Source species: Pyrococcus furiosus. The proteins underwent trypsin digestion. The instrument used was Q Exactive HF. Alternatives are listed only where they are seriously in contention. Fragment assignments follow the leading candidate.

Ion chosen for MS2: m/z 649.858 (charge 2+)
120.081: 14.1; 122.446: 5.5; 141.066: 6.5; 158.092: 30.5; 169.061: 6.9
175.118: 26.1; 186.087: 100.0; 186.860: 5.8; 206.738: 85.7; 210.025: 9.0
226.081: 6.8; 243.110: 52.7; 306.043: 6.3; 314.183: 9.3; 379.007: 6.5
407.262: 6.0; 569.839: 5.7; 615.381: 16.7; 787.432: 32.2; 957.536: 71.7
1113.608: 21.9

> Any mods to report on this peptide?
None.

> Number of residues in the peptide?
The peptide has 13 residues.

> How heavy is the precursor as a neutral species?
1297.701 Da. Working: subtract the proton mass 1.00728 from the m/z, then multiply by 2.

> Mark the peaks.
158.092 is a2, 169.061 is b2-NH3, 175.118 is y1, 186.087 is b2, 226.081 is b3-NH3, 243.110 is b3, 615.381 is y5, 787.432 is y7, 957.536 is y9, 1113.608 is y11

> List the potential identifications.
NAGVGLGDEVIVR (prob. 99%)

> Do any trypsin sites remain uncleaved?
No site was missed.